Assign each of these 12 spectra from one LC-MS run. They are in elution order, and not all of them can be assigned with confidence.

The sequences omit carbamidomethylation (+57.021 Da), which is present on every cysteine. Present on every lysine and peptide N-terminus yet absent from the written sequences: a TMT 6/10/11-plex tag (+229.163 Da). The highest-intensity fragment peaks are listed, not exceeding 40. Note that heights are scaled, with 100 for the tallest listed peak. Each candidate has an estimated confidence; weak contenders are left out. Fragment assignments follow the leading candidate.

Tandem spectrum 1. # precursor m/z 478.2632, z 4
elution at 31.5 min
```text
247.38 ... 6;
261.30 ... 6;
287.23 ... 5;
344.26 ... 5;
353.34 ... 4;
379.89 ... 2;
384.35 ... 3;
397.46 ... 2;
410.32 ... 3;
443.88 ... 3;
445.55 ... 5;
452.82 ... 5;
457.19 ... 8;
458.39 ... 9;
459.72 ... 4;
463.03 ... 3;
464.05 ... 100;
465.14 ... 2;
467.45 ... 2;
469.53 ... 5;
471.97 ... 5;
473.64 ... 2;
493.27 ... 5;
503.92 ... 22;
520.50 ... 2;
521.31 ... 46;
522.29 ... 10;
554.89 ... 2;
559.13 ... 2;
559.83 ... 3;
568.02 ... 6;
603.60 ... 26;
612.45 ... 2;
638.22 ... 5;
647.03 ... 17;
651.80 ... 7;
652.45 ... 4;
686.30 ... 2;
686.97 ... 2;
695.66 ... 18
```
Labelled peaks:
| m/z | ion |
|---|---|
| 457.19 | y4 |
| 503.92 | y9^2+ |
| 568.02 | y10^2+ +Q |
| 603.60 | y11^2+ +A |
| 647.03 | y12^2+ +S |
| 695.66 | y13^2+ +P |
| 464.05 | y13^3+ |
| 287.23 | b1 +G |
| 384.35 | b2 +P |
| 521.31 | b3 +H |
| 522.29 | b3 13C |
Peptide: GPHPSAQPARPQPQGR (highly likely)

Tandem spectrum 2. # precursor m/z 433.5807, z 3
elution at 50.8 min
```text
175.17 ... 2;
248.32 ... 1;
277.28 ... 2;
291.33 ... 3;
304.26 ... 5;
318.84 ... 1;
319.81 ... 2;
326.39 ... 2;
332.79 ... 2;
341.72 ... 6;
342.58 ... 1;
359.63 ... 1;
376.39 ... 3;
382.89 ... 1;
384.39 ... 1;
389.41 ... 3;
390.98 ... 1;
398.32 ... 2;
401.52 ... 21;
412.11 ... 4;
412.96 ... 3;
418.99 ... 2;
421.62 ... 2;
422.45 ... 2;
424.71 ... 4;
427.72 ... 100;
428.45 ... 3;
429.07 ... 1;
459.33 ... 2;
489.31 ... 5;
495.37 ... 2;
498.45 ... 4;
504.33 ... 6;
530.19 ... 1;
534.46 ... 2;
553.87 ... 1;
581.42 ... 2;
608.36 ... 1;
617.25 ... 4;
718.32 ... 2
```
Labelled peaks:
| m/z | ion |
|---|---|
| 304.26 | y2 +ER |
| 504.33 | y4 +AE |
| 617.25 | y5 +L |
| 428.45 | y7^2+ +HT |
| 581.42 | b3 +LTH |
| 291.33 | b3^2+ |
| 341.72 | b4^2+ +T |
| 398.32 | b5^2+ +L |
| 498.45 | b7^2+ +AE |
| 332.79 | b4-H2O^2+ |
| 389.41 | b5-H2O^2+ |
| 489.31 | b7-H2O^2+ |
| 427.72 | prec-H2O^3+ |
Peptide: LTHTLAEER (more likely than not)

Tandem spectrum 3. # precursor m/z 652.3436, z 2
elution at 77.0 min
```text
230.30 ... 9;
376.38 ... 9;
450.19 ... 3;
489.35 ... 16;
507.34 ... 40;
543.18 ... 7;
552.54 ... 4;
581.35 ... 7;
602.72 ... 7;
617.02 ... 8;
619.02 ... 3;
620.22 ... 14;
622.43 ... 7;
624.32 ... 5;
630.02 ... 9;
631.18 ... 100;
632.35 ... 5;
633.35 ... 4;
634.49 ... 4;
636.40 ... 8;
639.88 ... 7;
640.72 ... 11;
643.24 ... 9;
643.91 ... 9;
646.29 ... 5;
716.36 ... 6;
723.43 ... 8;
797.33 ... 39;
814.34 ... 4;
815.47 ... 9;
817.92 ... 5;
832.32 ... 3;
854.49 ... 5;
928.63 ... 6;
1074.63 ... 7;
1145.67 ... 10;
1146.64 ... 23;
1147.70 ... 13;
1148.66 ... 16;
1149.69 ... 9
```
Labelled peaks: -
Peptide: not identified

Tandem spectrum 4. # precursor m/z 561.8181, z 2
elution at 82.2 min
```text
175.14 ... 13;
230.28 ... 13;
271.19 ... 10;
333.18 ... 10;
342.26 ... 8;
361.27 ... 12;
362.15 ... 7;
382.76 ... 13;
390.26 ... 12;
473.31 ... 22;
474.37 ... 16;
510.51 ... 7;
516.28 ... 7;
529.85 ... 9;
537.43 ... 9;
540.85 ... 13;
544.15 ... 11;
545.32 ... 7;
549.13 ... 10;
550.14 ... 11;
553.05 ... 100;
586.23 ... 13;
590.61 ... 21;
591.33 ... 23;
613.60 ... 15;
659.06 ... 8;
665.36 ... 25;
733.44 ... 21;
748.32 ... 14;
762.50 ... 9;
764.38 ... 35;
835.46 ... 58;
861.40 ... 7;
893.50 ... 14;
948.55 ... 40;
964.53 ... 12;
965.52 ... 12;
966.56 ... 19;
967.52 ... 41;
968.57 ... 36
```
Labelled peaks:
| m/z | ion |
|---|---|
| 175.14 | y1 +R |
| 733.44 | y6 |
| 390.26 | b1 +C |
| 537.43 | b2 +F |
| 665.36 | b3 +Q |
| 764.38 | b4 +V |
| 835.46 | b5 +A |
| 948.55 | b6 +I |
| 271.19 | y2-NH3 |
| 342.26 | y3-NH3 |
| 553.05 | prec-H2O^2+ |
Peptide: CFQVAIR (highly likely)

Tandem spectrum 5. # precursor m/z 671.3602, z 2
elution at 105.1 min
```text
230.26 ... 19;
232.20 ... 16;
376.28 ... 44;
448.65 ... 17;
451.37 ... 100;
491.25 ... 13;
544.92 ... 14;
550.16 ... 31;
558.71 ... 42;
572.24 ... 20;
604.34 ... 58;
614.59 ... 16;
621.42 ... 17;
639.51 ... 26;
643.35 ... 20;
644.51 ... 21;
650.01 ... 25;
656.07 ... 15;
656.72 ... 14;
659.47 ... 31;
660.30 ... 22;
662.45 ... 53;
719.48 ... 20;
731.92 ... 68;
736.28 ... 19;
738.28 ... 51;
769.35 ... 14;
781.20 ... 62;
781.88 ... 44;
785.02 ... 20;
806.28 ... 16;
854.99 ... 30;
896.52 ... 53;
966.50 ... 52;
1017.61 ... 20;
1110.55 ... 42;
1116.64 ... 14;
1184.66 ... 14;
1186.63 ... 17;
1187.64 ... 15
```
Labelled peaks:
| m/z | ion |
|---|---|
| 376.28 | y1 +K |
| 491.25 | y2 +D |
| 604.34 | y3 +I |
| 719.48 | y4 +D |
| 738.28 | b4 |
| 966.50 | b6 +ID |
| 662.45 | prec-H2O^2+ |
Peptide: DFMDIDK (about even)

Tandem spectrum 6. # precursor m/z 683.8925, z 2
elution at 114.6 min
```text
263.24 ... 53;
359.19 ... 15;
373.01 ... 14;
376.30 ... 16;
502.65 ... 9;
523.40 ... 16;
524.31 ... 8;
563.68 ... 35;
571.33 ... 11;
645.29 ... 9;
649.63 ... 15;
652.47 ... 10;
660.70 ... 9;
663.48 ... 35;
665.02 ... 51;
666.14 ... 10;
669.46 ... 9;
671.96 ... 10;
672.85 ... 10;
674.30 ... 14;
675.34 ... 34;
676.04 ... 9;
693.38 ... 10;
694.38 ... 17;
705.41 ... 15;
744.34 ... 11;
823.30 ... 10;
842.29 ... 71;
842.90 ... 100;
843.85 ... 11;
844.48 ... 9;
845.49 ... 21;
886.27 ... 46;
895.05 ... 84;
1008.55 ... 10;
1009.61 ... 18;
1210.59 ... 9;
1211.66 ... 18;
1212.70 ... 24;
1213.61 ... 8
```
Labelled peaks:
| m/z | ion |
|---|---|
| 376.30 | y1 +K |
| 523.40 | y2 +F |
| 693.38 | y4 +GI |
| 1008.55 | y6 +WE |
| 359.19 | b1 +E |
| 674.30 | b3 +WE |
| 844.48 | b5 +GI |
Peptide: EWEGIFK (about even)

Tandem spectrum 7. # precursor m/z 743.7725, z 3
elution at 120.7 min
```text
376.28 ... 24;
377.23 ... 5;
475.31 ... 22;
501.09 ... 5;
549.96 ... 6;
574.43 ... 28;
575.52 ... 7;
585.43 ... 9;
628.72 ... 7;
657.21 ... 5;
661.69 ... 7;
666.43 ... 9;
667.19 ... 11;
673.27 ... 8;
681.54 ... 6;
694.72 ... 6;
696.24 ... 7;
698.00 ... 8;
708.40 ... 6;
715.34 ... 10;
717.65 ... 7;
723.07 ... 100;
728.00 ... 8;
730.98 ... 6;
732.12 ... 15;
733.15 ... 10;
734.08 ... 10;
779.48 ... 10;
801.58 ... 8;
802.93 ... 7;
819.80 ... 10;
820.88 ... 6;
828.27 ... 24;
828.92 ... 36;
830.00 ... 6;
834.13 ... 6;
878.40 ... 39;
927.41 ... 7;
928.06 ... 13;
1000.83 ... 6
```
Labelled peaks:
| m/z | ion |
|---|---|
| 376.28 | y1 +K |
| 475.31 | y2 +V |
| 574.43 | y3 +V |
| 801.58 | y5 +QV |
| 828.92 | b14^2+ |
| 878.40 | b15^2+ +V |
| 715.34 | b12^2+ or b5-H2O |
| 377.23 | y1 13C |
| 575.52 | y3 13C |
Peptide: LTFAAPAVDGQQQVVVK (almost certain)

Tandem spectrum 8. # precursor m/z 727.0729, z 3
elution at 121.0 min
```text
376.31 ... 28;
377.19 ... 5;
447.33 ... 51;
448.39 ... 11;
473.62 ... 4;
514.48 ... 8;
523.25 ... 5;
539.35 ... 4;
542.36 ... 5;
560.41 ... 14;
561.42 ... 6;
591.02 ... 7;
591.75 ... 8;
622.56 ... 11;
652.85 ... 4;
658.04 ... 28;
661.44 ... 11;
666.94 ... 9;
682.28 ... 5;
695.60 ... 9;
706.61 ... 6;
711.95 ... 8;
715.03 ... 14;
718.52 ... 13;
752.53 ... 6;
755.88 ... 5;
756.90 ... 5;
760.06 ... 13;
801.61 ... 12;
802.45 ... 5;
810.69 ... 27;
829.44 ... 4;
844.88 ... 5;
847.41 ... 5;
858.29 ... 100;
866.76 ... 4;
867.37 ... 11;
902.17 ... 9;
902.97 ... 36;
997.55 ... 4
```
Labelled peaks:
| m/z | ion |
|---|---|
| 376.31 | y1 +K |
| 447.33 | y2 +A |
| 560.41 | y3 +I |
| 661.44 | y4 +T |
| 847.41 | y5 +W |
| 523.25 | b8^2+ |
| 666.94 | b11^2+ +ESA |
| 760.06 | b12^2+ +W |
| 810.69 | b13^2+ +T |
| 867.37 | b14^2+ +I |
| 542.36 | y3-H2O |
| 829.44 | y5-H2O |
| 514.48 | b8-H2O^2+ |
| 622.56 | b10-H2O^2+ |
| 658.04 | b11-H2O^2+ |
| 801.61 | b13-H2O^2+ |
| 858.29 | b14-H2O^2+ |
| 377.19 | y1 13C |
| 448.39 | y2 13C |
| 561.42 | y3 13C |
Peptide: TTLGENTVESAWTIAK (highly likely)

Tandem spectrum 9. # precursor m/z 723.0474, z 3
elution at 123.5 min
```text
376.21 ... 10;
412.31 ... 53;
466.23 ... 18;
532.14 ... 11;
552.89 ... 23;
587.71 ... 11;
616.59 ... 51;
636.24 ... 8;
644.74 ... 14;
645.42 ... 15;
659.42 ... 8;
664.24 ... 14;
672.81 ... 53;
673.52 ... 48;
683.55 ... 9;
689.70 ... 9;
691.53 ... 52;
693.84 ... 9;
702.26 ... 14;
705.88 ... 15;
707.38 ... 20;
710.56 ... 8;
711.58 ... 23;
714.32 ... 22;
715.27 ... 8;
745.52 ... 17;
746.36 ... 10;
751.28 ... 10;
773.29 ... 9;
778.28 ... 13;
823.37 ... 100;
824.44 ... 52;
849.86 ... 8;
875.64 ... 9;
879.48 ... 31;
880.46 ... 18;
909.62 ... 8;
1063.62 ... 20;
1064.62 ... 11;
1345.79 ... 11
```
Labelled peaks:
| m/z | ion |
|---|---|
| 532.14 | y4 |
| 823.37 | y7 +PPP |
| 412.31 | y7^2+ |
| 552.89 | y10^2+ +PAL |
| 644.74 | y12^2+ +PS |
| 751.28 | b4 |
| 376.21 | b4^2+ |
| 879.48 | b5 +Q |
| 1063.62 | b7 +PS |
| 616.59 | b9^2+ +PA |
| 672.81 | b10^2+ +L |
| 824.44 | y7 13C |
| 880.46 | b5 13C |
| 1064.62 | b7 13C |
Peptide: TCLFQPSPALPPPPEMR (highly likely)

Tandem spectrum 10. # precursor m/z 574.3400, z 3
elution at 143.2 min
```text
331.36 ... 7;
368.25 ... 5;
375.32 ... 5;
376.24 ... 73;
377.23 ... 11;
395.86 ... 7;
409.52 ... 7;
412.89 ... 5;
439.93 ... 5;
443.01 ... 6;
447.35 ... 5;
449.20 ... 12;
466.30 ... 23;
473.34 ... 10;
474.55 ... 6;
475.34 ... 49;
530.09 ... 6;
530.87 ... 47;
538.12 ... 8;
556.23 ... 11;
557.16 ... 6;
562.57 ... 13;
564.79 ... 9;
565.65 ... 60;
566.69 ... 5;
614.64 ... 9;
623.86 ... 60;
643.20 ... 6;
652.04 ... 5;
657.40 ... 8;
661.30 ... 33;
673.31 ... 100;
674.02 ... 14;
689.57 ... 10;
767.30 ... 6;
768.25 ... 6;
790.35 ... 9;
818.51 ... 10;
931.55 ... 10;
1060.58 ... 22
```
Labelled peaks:
| m/z | ion |
|---|---|
| 376.24 | y1 +K |
| 475.34 | y2 +V |
| 661.30 | y3 +W |
| 331.36 | y3^2+ |
| 790.35 | y4 +E |
| 395.86 | y4^2+ |
| 818.51 | b6 |
| 931.55 | b7 +I |
| 466.30 | b7^2+ |
| 1060.58 | b8 +E |
| 530.87 | b8^2+ |
| 623.86 | b9^2+ +W |
| 673.31 | b10^2+ +V |
| 377.23 | y1 13C |
Peptide: GAFLAEIEWVK (almost certain)

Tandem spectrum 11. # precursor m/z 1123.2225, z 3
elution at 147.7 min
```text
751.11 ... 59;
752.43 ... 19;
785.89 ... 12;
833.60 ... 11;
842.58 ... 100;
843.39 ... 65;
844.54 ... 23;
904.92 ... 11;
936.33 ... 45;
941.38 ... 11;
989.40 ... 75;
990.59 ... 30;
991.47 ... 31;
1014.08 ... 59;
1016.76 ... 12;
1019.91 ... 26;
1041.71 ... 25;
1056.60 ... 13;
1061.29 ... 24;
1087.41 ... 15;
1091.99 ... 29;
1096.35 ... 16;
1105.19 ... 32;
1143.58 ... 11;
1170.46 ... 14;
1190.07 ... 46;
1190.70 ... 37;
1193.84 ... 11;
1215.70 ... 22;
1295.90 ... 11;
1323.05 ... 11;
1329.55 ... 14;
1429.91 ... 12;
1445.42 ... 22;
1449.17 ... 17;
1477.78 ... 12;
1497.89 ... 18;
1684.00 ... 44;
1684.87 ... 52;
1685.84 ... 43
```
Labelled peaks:
| m/z | ion |
|---|---|
| 1193.84 | y11 |
| 751.11 | y14^2+ +PPI |
| 1684.87 | y16 +PS |
| 936.33 | y17^2+ +W |
| 1019.91 | y19^2+ +PA |
| 1190.07 | y23^2+ |
| 842.58 | b6 |
| 989.40 | b7 +F |
| 1143.58 | b9 +PG |
| 1329.55 | b11 +AD |
| 1497.89 | b13 +PA |
| 1684.00 | b14 +W |
| 843.39 | b6 13C |
| 990.59 | b7 13C |
| 1685.84 | y16 13C |
Peptide: DQVQAAFPGADPAWPSPPIDDGSFQAQLGR (highly likely)

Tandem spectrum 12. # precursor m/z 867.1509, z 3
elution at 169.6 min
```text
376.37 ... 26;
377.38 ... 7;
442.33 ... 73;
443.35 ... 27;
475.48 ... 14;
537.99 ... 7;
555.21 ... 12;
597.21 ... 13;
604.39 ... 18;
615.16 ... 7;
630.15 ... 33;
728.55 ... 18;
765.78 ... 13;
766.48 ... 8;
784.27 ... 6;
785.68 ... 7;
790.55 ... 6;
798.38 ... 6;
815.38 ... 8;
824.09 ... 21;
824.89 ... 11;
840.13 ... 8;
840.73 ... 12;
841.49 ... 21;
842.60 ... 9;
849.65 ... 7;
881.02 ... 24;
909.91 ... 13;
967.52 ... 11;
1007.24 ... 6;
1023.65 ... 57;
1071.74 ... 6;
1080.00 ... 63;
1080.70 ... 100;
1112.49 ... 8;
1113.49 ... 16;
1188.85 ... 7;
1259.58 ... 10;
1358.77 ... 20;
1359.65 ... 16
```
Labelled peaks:
| m/z | ion |
|---|---|
| 442.33 | y4 |
| 555.21 | y5 +I |
| 840.73 | y8 +GDL |
| 537.99 | b9^2+ |
| 630.15 | b11^2+ +LA |
| 824.09 | b15^2+ |
| 1080.00 | b20^2+ |
| 766.48 | y7-NH3 |
| 443.35 | y4 13C |
Peptide: TVVGSDTQGLAMSAVLGDLIPAVR (about even)

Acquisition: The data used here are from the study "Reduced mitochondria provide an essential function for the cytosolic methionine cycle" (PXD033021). The sample under study is from Paratrimastix pyriformis. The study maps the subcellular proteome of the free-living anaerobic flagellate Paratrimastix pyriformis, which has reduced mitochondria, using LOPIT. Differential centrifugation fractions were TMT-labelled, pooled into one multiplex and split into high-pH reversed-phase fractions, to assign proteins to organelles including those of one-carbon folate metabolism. Sample conditions: material: cells; tmt channels: differential centrifugation subcellular fractions (LOPIT). The protease used was trypsin. Mass spectrometer Orbitrap Fusion, fragmentation CID. Fragments were measured at unit resolution, so match them within 0.5 m/z.